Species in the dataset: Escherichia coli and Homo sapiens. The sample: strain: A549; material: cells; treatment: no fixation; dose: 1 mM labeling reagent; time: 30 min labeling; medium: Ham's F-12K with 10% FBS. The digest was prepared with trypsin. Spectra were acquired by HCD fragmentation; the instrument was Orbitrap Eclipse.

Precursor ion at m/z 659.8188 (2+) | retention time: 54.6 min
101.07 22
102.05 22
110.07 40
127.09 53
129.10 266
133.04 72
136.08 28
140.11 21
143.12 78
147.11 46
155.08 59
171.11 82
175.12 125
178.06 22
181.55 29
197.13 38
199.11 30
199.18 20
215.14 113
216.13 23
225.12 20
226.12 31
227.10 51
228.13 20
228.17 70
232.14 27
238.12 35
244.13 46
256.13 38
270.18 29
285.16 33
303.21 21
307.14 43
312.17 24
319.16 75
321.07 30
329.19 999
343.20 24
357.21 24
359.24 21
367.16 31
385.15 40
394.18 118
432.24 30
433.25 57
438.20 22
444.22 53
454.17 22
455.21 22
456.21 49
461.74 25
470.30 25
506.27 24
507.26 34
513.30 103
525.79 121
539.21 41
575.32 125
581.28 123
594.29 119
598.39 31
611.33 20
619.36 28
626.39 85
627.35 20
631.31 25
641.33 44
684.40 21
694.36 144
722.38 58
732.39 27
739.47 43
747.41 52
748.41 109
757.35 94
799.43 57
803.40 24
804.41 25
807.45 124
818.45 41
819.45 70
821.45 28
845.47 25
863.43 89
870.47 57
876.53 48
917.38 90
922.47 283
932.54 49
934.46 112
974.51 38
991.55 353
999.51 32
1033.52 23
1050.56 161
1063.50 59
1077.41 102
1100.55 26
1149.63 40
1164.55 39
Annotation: 175.12 = y1 +R, 359.24 = y2 +K(+56.03), 506.27 = y3 +M(+15.99), 619.36 = y4 +L, 863.43 = y6 +DE, 934.46 = y7 +A, 1063.50 = y8 +E, 1164.55 = y9 +T, 631.31 = y10^2+ +P, 155.08 = b2 +GP, 256.13 = b3 +T, 684.40 = y5-64, 799.43 = y6-64, 870.47 = y7-64, 999.51 = y8-64, 1100.55 = y9-64, 238.12 = b3-18, 367.16 = b4-18, 438.20 = b5-18, 127.09 = a2, 228.13 = a3, 102.05 = Imm-E
Possible peptides:
* GPTEADELM(+15.99)K(+56.03)R, tentative